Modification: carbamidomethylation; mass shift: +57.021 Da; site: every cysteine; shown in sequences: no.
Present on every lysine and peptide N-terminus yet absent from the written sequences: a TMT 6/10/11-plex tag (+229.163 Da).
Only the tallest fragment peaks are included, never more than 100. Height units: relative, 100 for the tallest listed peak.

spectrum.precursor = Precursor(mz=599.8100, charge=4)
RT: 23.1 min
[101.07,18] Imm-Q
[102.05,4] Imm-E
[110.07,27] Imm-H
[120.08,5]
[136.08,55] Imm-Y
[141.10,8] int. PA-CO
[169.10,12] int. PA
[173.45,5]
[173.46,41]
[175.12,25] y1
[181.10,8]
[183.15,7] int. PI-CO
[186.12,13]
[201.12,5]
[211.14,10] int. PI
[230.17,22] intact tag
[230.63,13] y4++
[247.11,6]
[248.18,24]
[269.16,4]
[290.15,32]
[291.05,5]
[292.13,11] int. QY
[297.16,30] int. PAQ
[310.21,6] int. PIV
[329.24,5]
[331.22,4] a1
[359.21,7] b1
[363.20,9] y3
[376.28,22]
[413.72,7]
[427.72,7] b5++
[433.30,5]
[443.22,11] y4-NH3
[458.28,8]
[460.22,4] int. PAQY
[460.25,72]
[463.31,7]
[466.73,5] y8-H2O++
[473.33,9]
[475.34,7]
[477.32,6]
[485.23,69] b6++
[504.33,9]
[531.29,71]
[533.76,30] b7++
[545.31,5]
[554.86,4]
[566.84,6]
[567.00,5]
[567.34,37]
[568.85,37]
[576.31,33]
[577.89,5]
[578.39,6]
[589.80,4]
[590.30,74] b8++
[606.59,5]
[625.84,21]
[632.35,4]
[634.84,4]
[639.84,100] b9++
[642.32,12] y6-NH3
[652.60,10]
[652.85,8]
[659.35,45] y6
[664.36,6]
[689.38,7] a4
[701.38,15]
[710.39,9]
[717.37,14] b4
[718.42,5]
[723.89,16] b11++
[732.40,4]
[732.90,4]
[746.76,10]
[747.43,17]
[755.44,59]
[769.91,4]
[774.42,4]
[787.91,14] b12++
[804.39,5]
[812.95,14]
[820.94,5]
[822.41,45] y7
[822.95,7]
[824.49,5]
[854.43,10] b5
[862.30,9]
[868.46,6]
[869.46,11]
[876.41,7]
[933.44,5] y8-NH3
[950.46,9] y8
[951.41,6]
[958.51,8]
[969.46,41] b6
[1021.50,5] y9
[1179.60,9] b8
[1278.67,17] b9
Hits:
- ETAWHDPIVPAQYQAPSTR - very strong
Mods: only the fixed ones
Monoisotopic mass: 2395.2123 Da
Precursor mass error: -0.6 ppm
Explained intensity: 51%
Backbone bonds with an ion: 14 of 18
Protein: Tektin bundle-interacting protein 1 (TEKTIP1, A6NCJ1)
Organism: Homo sapiens
Precursor neutral mass: 2395.211 Da
Stretches of unproven order: T2-W4, Q14-A15, S17-T18

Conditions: Sample origin: Homo sapiens. Experimental condition: material: sperm from semen; clinical group: normal. Protease: trypsin. The measurements used Orbitrap Fusion as the mass spectrometer and HCD for fragmentation.